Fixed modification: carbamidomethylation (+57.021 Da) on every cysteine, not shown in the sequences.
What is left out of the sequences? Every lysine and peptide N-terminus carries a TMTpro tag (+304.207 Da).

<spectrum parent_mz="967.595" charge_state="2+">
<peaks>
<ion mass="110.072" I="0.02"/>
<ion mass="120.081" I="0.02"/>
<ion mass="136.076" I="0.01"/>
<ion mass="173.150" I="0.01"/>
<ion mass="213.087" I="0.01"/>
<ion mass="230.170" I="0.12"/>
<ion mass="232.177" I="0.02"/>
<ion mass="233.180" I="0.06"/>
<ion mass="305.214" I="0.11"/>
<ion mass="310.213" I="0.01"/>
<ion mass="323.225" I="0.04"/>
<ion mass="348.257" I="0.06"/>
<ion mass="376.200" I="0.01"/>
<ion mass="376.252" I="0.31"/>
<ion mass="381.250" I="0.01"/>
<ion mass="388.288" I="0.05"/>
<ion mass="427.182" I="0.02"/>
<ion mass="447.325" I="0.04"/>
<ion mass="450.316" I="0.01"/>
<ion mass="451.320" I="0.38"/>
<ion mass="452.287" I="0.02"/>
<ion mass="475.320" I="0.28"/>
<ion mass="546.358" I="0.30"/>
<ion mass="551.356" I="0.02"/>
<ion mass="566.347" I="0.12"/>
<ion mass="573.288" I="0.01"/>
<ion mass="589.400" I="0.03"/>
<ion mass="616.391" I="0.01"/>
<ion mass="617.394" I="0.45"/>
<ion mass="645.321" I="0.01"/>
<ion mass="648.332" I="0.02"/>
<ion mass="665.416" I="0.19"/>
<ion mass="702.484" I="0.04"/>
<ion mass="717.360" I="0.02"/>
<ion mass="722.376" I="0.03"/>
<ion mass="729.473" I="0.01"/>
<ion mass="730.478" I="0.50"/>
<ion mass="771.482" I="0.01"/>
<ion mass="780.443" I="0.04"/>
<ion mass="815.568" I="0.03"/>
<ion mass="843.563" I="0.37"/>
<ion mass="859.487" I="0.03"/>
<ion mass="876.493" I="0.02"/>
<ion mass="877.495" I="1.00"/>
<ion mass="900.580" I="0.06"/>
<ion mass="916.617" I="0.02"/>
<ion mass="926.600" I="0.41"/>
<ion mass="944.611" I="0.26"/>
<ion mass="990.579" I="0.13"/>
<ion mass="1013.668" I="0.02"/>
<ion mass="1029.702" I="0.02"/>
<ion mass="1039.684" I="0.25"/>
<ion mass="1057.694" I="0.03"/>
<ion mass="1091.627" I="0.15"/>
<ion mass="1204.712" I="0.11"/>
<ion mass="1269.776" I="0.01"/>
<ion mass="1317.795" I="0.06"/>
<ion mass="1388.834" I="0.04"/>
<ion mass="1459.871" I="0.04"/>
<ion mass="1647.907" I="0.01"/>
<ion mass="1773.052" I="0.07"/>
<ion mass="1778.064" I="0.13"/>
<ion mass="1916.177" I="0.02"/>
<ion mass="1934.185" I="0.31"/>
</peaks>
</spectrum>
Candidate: AVAALLTIPDVDK - confident
PTMs: only the fixed ones; Molecular formula: C76[13C]14H154N16[15N]4O25; Cleavages seen: 12 of 12; Protein's organism: Python bivittatus; Order not shown by the fragments: none
Ions assigned:
213.09  int(PD)
305.21  intact tag
348.26  a1
376.25  b1
427.18  int(PDVD)
447.33  a2
451.32  y1
475.32  b2
546.36  b3
566.35  y2
589.40  a4
617.39  b4
665.42  y3
702.48  a5
730.48  b5
780.44  y4
815.57  a6
843.56  b6
859.49  y5-18
877.50  y5
916.62  a7
926.60  b7-18
944.61  b7
990.58  y6
1029.70  a8
1039.68  b8-18
1057.69  b8
1091.63  y7
1204.71  y8
1269.78  b10
1317.80  y9
1388.83  y10
1459.87  y11
1934.19  precursor

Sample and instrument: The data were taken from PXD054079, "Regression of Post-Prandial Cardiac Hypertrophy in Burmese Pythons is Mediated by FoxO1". This sample is of Python bivittatus origin. Proteolysis: trypsin. The spectra were recorded on Q Exactive HF-X. Processing: isotope clusters collapsed and converted to charge 1; other peaks left as measured.